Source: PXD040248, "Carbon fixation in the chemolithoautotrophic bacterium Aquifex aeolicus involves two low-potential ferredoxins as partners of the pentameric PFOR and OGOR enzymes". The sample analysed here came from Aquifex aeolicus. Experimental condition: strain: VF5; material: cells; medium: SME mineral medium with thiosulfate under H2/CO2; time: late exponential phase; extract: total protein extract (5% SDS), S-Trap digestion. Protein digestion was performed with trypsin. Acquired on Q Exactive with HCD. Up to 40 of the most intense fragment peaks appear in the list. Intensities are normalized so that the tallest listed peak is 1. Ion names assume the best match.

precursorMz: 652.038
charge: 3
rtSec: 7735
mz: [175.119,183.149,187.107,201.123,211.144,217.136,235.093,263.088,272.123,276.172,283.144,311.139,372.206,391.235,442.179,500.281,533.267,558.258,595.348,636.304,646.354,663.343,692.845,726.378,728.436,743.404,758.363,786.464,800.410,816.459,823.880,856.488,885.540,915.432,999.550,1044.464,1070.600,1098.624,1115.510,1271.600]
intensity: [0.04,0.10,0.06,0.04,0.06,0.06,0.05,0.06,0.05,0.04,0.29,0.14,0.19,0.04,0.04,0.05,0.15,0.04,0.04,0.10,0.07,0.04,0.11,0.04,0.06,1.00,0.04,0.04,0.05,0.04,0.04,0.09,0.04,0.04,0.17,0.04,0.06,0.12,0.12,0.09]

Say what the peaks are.
- y1 +R, 175.119
- y4 +TQE, 533.267
- y5 +I, 646.354
- y6 +P, 743.404
- y6 2+, 372.206
- y7 +L, 856.488
- y9 +DV, 1070.600
- b2 +FK, 276.172
- b6, 728.436
- b9 +GVD, 999.550
- b9 2+, 500.281
- b10 +V, 1098.624
- y6-NH3, 726.378
- int(PI-CO), 183.149
- int(PI), 211.144
- int(GVD), 272.123
- int(PIIGVD), 595.348

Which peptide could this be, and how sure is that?
1) FKEPIIGVDVLPITQER 99%
Likely also present: YFMMIGVAEDHASNPFK [z=3] - b2 311.139, y3 391.235, b3 442.179, y6 663.343, y7 800.410, y8 915.432, y10 1115.510, y12 1271.600